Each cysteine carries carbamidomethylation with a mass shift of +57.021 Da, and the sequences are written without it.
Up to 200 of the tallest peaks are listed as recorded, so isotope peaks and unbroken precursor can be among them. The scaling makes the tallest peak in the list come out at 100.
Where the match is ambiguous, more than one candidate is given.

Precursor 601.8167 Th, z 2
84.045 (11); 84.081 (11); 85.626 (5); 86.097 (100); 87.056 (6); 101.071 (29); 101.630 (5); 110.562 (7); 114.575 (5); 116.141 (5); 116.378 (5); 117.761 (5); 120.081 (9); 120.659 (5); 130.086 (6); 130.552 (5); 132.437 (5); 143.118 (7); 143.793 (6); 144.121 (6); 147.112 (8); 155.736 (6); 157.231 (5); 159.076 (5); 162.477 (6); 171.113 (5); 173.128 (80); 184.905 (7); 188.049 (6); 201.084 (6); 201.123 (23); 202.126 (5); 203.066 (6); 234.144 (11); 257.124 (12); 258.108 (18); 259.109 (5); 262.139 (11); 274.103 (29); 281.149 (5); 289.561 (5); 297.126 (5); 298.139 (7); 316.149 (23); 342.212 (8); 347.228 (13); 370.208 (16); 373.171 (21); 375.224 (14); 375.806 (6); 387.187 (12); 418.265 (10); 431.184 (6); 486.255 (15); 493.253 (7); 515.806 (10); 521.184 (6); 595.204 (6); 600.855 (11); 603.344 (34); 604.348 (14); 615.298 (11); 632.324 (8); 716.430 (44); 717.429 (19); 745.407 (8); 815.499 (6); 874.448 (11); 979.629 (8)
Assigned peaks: 147.112 is y1 | 262.139 is y2 | 375.224 is y3 | 632.324 is y5 | 745.407 is y6 | 874.448 is y7 | 201.123 is b2 | 130.086 is y1-NH3 | 486.255 is y4-H2O | 615.298 is y5-NH3 | 173.128 is a2 | 84.045 is imm(E-H2O) | 84.081 is imm(K-NH3) | 86.097 is imm(L/I) | 101.071 is imm(Q) | 202.126 is b2 13C
Putative peptide: SLQEIQELDK (0.99)
PTMs: none; Formula: C51H87N13O20; Theoretical neutral mass: 1201.6190 Da; Precursor error: -0.2 ppm; Share of listed intensity explained: 40%; Backbone bonds with an ion: 7 of 9; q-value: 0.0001; Source protein: Rho GDP-dissociation inhibitor 1 (ARHGDIA, A0A671YPH1); Protein's organism: Sparus aurata; Observed mass: 1201.619 Da

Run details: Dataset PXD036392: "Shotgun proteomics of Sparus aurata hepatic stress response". The sample comes from Sparus aurata. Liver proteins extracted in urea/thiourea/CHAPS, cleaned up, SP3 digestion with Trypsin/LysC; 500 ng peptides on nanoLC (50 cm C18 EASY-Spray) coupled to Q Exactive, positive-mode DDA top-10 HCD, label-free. Recorded for this sample: material: liver; trial: hypoxia; time: 48 h. Enzymatic digestion was performed using trypsin. Spectrometer: Q Exactive.